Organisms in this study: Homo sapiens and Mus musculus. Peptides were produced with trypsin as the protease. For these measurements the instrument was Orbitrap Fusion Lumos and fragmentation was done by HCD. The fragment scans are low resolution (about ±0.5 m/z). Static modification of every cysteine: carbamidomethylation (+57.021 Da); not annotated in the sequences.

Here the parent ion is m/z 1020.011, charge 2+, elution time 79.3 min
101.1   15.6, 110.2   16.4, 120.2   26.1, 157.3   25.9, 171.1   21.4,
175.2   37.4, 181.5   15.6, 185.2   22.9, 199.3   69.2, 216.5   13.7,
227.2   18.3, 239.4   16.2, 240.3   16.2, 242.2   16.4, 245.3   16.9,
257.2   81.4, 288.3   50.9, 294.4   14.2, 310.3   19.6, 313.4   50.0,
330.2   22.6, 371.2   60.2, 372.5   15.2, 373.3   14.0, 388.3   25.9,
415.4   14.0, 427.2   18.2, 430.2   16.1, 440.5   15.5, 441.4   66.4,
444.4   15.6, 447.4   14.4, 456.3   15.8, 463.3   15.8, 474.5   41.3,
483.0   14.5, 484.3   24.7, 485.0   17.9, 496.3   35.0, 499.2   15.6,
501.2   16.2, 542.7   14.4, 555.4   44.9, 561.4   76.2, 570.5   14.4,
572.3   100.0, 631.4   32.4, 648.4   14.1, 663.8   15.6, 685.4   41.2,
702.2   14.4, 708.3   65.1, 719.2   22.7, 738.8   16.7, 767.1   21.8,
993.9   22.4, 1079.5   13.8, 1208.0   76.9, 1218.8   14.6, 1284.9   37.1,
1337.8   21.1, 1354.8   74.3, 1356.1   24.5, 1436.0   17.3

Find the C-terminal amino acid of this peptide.
It is arginine (R).

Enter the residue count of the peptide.
The peptide is 16 residues long.

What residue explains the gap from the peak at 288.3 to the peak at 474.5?
Delta = 186.2; match: tryptophan (W) (residue mass 186.1).

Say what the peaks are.
- imm F, 120.2
- a2, 157.3
- y1, 175.2
- b2, 185.2
- y2, 288.3
- b3, 313.4
- b4, 441.4
- y3-H2O, 456.3
- y3, 474.5
- b5-NH3, 555.4
- y4, 561.4
- b5, 572.3
- b6, 685.4
- y5, 708.3
- y8, 1079.5
- y10-NH3, 1337.8
- y10, 1354.8

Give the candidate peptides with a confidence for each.
AIQQMLFQNQEFSWLR
Posterior probability: 99%
Not ruled out: none

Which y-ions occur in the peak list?
y1, y2, y3, y4, y5, y8 and y10.